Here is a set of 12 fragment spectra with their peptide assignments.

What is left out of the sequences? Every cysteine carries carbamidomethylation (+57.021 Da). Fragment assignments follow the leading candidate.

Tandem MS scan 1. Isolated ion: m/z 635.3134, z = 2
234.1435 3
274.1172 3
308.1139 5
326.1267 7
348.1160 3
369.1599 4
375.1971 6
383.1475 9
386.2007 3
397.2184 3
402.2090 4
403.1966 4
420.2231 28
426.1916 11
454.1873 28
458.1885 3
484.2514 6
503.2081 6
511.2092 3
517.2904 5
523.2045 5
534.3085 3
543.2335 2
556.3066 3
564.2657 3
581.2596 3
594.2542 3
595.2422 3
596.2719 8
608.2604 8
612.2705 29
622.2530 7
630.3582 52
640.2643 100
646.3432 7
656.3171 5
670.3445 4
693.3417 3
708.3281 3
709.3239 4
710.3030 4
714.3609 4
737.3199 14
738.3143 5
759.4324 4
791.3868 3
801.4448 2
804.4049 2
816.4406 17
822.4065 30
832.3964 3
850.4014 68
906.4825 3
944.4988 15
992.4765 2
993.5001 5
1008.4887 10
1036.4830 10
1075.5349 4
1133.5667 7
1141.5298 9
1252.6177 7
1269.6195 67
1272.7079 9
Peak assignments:
234.1435: y_2 +SK
420.2231: y_3 +W
630.3582: y_5 +PI
816.4406: y_6 +W
944.4988: y_8 +GA
1075.5349: y_9 +M
326.1267: b_3 +HGM
383.1475: b_4 +G
454.1873: b_5 +A
640.2643: b_6 +W
737.3199: b_7 +P
369.1599: b_7^2
850.4014: b_8 +I
1036.4830: b_9 +W
402.2090: y_3-18
403.1966: y_3-17
308.1139: b_3-18
622.2530: b_6-18
832.3964: b_8-18
426.1916: a_5
612.2705: a_6
709.3239: a_7
822.4065: a_8
1008.4887: a_9
1269.6195: precursor
274.1172: internal WS
484.2514: internal PIWS
Candidate: HGMGAWPIWSK, very high

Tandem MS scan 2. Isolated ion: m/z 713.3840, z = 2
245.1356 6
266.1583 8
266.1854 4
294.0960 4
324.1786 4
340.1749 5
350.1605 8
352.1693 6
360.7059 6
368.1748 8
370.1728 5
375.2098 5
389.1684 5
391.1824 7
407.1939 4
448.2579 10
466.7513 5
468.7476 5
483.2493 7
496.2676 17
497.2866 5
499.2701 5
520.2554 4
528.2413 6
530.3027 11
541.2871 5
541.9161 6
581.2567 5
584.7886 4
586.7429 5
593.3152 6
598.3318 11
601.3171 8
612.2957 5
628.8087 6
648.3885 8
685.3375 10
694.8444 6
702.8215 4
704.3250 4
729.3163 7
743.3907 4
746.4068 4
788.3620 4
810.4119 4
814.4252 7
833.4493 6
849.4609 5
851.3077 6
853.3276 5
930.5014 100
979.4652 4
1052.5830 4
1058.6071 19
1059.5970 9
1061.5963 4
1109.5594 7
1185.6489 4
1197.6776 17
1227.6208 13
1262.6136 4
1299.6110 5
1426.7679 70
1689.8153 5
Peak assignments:
448.2579: y_4
833.4493: y_8
930.5014: y_9 +P
1058.6071: y_10 +K
598.3318: y_11^2 +H
368.1748: b_3 +MVH
496.2676: b_4 +K
593.3152: b_5 +P
1109.5594: b_10
350.1605: b_3-18
1262.6136: b_12-17
340.1749: a_3
370.1728: internal PSGQ
Candidate: MVHKPSGQIMAVK, very high

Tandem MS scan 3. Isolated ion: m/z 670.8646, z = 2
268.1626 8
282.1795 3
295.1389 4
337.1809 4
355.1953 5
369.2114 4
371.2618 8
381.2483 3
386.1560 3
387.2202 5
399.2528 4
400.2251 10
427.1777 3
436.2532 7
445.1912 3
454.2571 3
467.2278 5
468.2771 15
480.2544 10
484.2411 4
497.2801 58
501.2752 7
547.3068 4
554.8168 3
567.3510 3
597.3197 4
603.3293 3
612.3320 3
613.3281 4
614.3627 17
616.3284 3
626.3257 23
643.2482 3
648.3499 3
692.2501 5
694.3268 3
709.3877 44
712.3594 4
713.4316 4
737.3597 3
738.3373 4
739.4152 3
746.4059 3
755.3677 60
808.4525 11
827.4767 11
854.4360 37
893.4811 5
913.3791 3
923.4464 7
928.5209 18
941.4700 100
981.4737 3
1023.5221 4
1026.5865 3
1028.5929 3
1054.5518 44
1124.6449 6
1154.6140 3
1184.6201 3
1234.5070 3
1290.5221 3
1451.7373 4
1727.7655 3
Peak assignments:
501.2752: y_4
614.3627: y_5 +I
713.4316: y_6 +V
827.4767: y_7 +N
928.5209: y_8 +T
1124.6449: y_10 +PV
Candidate: TDPVTNVITPQR, high
Probably co-isolated: VSVISVEEPPQR [z=2] - y_4 497.2801, y_5 626.3257, y_6 755.3677, y_7 854.4360, y_8 941.4700, y_9 1054.5518

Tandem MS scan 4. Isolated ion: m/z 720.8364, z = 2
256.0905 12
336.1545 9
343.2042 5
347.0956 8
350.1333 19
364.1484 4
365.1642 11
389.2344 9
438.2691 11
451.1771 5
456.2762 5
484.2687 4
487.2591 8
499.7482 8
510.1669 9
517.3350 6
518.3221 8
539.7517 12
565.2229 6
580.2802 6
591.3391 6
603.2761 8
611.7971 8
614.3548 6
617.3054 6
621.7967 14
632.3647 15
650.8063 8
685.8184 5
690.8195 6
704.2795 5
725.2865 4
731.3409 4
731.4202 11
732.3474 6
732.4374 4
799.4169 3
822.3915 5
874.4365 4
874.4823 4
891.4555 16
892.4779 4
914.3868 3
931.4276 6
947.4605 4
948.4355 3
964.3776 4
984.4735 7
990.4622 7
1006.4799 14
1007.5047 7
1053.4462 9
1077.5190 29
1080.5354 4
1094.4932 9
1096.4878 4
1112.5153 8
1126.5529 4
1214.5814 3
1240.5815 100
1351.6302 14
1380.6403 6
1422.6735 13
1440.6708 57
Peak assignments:
389.2344: y_3 +LEK
517.3350: y_4 +K
632.3647: y_5 +D
731.4202: y_6 +V
891.4555: y_7 +C
1006.4799: y_8 +D
1077.5190: y_9 +A
1240.5815: y_10 +Y
364.1484: b_3 +AEY
614.3548: y_5-18
874.4365: y_7-17
611.7971: y_10-18^2
1351.6302: y_11-18
336.1545: a_3
350.1333: internal YAD
456.2762: internal VDKL
Candidate: AEYADCVDKLEK, very high

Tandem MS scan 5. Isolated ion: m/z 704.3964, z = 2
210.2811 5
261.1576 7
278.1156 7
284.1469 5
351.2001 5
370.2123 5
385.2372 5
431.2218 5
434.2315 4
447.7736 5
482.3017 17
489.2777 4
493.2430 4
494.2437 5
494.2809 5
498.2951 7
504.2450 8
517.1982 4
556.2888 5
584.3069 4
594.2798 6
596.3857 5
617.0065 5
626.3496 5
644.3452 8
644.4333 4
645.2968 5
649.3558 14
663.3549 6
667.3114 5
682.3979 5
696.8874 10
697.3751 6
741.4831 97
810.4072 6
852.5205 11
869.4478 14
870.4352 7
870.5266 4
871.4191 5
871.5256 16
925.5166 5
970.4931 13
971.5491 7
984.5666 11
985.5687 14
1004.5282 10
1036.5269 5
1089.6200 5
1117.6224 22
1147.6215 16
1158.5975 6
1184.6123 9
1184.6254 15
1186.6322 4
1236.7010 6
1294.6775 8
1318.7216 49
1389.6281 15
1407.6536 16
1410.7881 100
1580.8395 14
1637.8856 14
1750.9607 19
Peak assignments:
644.4333: y_6
741.4831: y_7 +P
870.5266: y_8 +E
984.5666: y_9 +N
1147.6215: y_10 +Y
1294.6775: y_11 +F
261.1576: b_2 +LF
667.3114: b_5 +YNE
852.5205: y_8-18
985.5687: y_9 iso1
Candidate: LFYNEPGTLLIK, high

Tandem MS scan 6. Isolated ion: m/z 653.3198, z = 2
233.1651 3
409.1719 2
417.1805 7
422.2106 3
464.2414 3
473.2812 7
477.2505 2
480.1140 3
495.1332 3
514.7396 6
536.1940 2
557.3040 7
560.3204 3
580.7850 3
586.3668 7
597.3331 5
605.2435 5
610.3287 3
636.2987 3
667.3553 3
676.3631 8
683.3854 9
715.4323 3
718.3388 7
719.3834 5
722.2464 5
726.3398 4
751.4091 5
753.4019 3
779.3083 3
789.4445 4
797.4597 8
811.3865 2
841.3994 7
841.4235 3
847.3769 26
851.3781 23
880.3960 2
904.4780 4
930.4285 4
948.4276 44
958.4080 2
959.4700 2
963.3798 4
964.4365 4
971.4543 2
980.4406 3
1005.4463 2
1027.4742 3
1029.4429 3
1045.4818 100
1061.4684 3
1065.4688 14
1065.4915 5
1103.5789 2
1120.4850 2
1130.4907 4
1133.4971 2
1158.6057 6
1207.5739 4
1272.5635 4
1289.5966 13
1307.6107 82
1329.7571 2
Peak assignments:
605.2435: y_5
718.3388: y_6 +L
847.3769: y_7 +E
948.4276: y_8 +T
1045.4818: y_9 +P
930.4285: y_8-18
1027.4742: y_9-18
683.3854: b_6-18
233.1651: a_2
597.3331: internal PTELR
Candidate: FLPTELREDEG, very high

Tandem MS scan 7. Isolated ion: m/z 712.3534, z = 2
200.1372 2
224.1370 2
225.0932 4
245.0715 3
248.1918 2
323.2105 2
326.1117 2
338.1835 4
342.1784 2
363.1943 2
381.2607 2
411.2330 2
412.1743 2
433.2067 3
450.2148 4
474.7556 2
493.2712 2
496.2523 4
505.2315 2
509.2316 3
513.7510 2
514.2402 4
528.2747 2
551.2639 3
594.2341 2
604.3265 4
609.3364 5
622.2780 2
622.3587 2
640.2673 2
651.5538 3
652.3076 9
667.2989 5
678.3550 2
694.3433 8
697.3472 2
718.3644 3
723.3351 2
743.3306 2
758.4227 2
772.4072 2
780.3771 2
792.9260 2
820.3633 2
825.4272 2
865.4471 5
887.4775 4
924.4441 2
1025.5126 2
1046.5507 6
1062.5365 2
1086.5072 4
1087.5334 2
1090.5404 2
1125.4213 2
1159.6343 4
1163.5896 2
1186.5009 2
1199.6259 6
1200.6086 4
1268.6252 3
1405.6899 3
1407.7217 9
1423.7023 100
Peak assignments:
363.1943: y_3 +TDK
450.2148: y_4 +S
551.2639: y_5 +T
652.3076: y_6 +T
1199.6259: y_11
338.1835: b_3 +HSL
496.2523: b_5 +GT
609.3364: b_6 +L
772.4072: b_7 +Y
1268.6252: y_12-18
1423.7023: precursor
Candidate: HSLGTLYTTSTDK, high

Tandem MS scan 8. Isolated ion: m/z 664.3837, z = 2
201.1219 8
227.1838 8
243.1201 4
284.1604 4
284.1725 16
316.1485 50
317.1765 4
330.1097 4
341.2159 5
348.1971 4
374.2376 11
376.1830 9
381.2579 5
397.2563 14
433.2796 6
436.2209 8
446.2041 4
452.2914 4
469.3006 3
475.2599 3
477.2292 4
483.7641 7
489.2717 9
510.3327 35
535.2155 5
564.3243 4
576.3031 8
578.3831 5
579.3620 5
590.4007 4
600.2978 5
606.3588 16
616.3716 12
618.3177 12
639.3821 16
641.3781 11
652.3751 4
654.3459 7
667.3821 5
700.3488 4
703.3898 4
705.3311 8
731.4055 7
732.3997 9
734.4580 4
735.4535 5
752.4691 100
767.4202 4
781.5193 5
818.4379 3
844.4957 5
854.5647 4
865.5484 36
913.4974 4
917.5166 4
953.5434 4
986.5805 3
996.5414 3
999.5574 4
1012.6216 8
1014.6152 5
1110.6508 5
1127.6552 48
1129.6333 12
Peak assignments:
284.1725: y_2 +HK
397.2563: y_3 +L
510.3327: y_4 +L
639.3821: y_5 +E
752.4691: y_6 +I
865.5484: y_7 +L
433.2796: y_7^2
1012.6216: y_8 +F
1127.6552: y_9 +D
564.3243: y_9^2
201.1219: b_2 +SL
316.1485: b_3 +D
576.3031: b_5 +FL
818.4379: b_7 +IE
734.4580: y_6-18
735.4535: y_6-17
913.4974: b_8-18
469.3006: internal LIEL
489.2717: internal LDFL
Candidate: SLDFLIELLHK, very high

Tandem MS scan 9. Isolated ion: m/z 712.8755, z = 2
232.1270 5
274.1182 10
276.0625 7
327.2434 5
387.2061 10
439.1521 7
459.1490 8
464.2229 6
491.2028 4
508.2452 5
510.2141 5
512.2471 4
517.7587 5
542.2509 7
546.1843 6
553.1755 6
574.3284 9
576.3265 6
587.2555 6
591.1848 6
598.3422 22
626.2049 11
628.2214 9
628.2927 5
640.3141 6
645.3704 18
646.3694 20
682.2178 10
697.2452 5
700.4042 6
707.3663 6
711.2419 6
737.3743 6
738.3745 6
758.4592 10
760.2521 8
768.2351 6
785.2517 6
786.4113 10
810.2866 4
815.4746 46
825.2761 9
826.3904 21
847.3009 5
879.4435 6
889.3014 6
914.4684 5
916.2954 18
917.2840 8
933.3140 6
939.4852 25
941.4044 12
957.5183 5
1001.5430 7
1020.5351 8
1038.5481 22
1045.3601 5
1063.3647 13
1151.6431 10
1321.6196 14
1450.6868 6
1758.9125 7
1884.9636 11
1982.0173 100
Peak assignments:
826.3904: y_8
939.4852: y_9 +I
1038.5481: y_10 +V
1151.6431: y_11 +I
576.3265: y_11^2
274.1182: b_3 +MAA
387.2061: b_4 +I
1020.5351: y_10-18
Candidate: MAAIVIDTGTGFTK, high

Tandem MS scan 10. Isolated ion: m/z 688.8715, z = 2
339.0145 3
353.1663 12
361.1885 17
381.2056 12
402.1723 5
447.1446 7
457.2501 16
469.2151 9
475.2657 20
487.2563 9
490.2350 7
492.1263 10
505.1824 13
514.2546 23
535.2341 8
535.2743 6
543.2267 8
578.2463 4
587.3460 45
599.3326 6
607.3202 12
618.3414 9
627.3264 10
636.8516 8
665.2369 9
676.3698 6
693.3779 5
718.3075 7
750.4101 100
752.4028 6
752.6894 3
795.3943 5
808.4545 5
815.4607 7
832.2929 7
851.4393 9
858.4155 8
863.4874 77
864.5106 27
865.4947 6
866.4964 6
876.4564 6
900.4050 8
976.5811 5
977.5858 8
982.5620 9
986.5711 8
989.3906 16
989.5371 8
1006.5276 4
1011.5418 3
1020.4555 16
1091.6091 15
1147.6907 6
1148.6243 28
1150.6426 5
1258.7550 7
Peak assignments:
361.1885: y_3 +EGR
587.3460: y_5 +II
750.4101: y_6 +Y
863.4874: y_7 +I
976.5811: y_8 +L
1091.6091: y_9 +D
1148.6243: y_10 +G
514.2546: b_5
627.3264: b_6 +I
599.3326: a_6
Candidate: DIGDLIYIIEGR, very high

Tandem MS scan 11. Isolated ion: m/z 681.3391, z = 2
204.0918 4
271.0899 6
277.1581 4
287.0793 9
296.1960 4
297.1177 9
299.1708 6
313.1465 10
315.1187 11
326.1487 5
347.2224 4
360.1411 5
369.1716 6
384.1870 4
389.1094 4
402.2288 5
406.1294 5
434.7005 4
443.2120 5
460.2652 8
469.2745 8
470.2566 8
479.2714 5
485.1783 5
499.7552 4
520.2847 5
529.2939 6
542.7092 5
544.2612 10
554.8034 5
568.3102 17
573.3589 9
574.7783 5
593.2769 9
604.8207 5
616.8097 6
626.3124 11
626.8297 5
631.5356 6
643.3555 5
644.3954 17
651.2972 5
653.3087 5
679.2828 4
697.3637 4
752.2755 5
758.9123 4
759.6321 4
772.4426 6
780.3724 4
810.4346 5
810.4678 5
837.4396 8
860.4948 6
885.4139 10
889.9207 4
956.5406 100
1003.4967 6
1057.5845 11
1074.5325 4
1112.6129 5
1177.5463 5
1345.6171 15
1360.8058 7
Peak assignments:
573.3589: y_5
644.3954: y_6 +A
772.4426: y_7 +Q
956.5406: y_9 +PS
1057.5845: y_10 +T
529.2939: y_10^2
470.2566: y_9-17^2
520.2847: y_10-18^2
287.0793: b_3-18
485.1783: b_5-18
384.1870: internal PSQA
568.3102: internal PSQALA
Candidate: GSCTPSQALAIEK, high

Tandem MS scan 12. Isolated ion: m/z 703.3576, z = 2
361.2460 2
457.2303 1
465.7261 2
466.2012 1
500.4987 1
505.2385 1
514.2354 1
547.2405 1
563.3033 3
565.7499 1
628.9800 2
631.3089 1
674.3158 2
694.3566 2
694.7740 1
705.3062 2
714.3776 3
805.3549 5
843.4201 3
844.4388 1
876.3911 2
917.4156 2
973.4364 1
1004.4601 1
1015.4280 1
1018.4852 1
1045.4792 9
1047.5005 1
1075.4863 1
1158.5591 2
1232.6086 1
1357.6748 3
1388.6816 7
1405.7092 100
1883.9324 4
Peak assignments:
361.2460: y_3 +LTK
563.3033: y_5 +SD
714.3776: b_6
843.4201: b_7 +E
465.7261: b_8^2 +S
1045.4792: b_9 +D
1158.5591: b_10 +L
514.2354: b_9-18^2
694.3566: precursor-18^2
1405.7092: precursor
Candidate: RVEESLESDLTK, high

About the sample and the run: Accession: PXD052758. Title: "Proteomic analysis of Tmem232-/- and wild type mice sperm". The sample was prepared from Mus musculus. The protease here was trypsin. For these measurements the instrument was timsTOF Pro. Fragments with a clear isotope pattern were recalculated as singly charged ions.